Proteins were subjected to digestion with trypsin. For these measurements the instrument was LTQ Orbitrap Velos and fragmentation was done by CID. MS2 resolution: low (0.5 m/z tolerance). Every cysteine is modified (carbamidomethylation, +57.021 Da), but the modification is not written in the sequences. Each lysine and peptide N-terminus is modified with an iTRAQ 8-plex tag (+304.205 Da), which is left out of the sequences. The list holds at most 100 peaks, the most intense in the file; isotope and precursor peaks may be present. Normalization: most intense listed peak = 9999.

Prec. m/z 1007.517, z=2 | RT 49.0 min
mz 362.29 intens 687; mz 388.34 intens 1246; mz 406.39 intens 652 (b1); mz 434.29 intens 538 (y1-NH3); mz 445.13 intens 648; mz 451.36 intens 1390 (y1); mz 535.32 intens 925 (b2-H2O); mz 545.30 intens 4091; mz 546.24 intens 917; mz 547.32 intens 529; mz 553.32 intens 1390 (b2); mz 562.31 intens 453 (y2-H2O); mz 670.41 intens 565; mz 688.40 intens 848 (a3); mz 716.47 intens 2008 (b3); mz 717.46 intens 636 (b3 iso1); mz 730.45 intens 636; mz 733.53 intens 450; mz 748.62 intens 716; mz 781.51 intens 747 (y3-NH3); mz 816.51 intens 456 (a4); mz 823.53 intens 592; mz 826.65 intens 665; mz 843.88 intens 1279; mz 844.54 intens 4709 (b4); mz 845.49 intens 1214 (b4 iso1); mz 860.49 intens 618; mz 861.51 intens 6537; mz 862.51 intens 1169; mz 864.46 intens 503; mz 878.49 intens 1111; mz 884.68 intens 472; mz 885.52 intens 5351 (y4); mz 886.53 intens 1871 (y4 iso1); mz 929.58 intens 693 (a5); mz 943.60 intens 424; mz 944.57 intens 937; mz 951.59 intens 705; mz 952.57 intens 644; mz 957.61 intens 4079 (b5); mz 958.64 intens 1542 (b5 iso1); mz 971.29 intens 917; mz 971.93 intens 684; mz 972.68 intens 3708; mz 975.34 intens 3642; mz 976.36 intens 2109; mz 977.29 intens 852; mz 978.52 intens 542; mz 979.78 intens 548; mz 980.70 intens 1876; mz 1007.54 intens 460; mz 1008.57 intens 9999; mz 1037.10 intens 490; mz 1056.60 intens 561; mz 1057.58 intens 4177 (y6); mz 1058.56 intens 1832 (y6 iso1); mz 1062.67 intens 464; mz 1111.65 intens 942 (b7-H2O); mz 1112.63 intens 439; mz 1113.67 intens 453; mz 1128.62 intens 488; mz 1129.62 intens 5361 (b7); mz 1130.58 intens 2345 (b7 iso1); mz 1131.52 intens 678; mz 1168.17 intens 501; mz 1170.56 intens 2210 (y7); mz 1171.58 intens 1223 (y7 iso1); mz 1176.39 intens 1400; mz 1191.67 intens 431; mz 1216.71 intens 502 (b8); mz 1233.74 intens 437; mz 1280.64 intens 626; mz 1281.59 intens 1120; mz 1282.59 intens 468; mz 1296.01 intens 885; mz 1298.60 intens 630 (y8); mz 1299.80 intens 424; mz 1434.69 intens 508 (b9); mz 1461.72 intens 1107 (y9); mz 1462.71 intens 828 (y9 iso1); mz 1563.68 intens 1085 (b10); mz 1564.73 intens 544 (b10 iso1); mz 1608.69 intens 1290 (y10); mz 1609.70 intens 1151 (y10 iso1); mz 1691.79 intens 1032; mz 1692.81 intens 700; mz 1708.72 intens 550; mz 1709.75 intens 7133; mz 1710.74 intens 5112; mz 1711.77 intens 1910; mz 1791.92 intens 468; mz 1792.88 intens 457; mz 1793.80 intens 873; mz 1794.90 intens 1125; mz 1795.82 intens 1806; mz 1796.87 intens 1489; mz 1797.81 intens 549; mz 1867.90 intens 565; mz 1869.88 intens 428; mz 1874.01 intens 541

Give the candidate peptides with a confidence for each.
TFYQIGDSW[Dioxidation]EK
Match confidence: probable, 90%

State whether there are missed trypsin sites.
Missed cleavages: none.

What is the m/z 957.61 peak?
The peak at m/z 957.61 belongs to b5, i.e. the first 5 residues (TFYQI), charge 1+.

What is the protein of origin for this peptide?
Fibronectin (Fn1, P04937, Rattus norvegicus), residues 568 to 578.